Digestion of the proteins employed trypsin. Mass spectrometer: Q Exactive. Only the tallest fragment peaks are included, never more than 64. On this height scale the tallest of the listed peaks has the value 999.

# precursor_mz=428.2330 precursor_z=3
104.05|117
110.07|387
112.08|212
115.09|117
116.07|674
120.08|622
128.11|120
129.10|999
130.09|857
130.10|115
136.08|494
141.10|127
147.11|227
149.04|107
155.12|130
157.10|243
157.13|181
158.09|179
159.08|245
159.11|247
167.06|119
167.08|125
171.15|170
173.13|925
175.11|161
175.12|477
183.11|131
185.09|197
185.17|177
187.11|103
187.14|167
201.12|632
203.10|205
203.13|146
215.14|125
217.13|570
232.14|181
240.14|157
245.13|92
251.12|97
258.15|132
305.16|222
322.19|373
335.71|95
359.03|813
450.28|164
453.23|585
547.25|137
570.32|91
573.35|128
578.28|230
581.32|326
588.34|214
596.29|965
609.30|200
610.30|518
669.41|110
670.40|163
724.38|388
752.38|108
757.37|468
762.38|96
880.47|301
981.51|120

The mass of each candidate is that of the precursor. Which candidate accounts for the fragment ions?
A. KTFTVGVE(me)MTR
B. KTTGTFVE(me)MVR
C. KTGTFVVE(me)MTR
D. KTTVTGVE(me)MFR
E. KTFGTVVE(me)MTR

Answer: D, KTTVTGVE(me)MFR. Matching the b and y ions to the spectrum gives 1 for A, 1 for B, 1 for C, 6 for D and 1 for E.

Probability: 0.90
Ion assignments: 104.05 -> imm(M); 120.08 -> imm(F); 157.10 -> b3-H2O++; 158.09 -> y1-NH3; 175.12 -> y1; 240.14 -> int VTG-H2O; 258.15 -> int VTG; 305.16 -> y2-NH3; 322.19 -> y2; 453.23 -> y3; 570.32 -> b6-H2O; 578.28 -> y4-H2O; 588.34 -> b6; 596.29 -> y4; 669.41 -> b7-H2O; 752.38 -> y6